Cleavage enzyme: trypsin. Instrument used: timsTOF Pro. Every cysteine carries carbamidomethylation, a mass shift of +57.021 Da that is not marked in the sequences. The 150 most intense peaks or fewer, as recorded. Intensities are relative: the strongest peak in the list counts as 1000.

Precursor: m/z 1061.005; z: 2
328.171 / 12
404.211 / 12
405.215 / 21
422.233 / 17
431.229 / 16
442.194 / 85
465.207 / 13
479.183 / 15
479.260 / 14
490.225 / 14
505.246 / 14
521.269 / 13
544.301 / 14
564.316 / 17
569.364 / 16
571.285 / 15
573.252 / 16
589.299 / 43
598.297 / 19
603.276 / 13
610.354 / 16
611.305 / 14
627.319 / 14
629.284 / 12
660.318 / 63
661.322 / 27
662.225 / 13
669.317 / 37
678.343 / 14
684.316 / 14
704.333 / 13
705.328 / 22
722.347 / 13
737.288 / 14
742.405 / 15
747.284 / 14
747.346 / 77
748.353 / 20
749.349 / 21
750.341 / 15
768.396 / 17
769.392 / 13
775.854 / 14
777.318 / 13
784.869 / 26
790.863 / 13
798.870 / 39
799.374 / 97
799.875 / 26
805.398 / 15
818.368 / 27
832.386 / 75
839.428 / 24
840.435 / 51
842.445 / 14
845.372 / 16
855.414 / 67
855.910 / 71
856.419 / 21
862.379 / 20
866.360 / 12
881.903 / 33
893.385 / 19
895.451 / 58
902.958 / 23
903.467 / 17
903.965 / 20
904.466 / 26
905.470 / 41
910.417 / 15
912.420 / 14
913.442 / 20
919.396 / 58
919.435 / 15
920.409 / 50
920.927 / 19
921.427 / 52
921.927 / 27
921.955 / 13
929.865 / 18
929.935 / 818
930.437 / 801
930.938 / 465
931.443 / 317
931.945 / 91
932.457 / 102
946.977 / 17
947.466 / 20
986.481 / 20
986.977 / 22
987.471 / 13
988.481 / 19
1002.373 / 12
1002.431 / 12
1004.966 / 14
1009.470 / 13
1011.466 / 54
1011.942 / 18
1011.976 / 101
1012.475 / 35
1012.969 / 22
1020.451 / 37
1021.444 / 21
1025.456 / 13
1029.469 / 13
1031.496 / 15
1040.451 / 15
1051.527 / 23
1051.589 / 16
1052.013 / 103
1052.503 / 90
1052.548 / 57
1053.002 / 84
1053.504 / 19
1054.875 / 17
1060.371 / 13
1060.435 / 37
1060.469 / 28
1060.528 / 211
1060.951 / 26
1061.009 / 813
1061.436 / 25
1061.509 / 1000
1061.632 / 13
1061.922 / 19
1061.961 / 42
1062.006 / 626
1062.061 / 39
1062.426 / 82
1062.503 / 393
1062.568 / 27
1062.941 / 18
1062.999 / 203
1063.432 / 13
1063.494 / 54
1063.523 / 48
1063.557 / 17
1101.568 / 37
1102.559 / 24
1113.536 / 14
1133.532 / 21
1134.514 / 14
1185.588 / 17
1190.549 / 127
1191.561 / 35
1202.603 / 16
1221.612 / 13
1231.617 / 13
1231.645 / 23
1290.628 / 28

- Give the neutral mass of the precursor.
  The expression (m/z − 1.00728) × 2 evaluates to 2119.995 Da.

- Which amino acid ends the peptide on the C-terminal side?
  Methionine, written M.

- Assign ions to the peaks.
  431.229,b4
442.194,int PAGTD
571.285,b6-H2O
589.299,b6
660.318,y5
661.322,y5 M+1
704.333,b7
747.346,y6
748.353,y6 M+1
832.386,b8
862.379,y7
913.442,b9-H2O
919.396,y8
920.927,b18-H2O^2
921.427,b18-NH3^2
921.927,b18-NH3^2 M+1
929.935,b18^2
930.437,b18^2 M+1
930.938,b18^2 M+2
931.443,b18^2 M+3
986.481,b19^2
986.977,b19^2 M+1
987.471,b19^2 M+2
988.481,b10
1002.431,y9-H2O
1011.466,y19^2
1011.976,y19^2 M+1
1012.475,y19^2 M+2
1012.969,y19^2 M+3
1020.451,y9
1052.013,precursor-H2O^2
1061.009,precursor^2
1061.509,precursor^2 M+1
1101.568,b11
1133.532,y10
1185.588,b12-NH3
1190.549,y11
1191.561,y11 M+1
1202.603,b12

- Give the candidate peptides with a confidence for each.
  VYPAGTDQVGLTGDSPYHIM
Confidence: very strong

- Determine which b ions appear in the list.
  b4, b6, b7, b8, b10, b11, b12, b18 and b19.

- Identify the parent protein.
  Calreticulin (BJG266_LOCUS394, A0A813V7G5, Adineta steineri), residues 111 to 130; it is shared, with other genes numbering 1.

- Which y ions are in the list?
  y5, y6, y7, y8, y9, y10, y11 and y19.

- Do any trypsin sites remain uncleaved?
  No site was missed.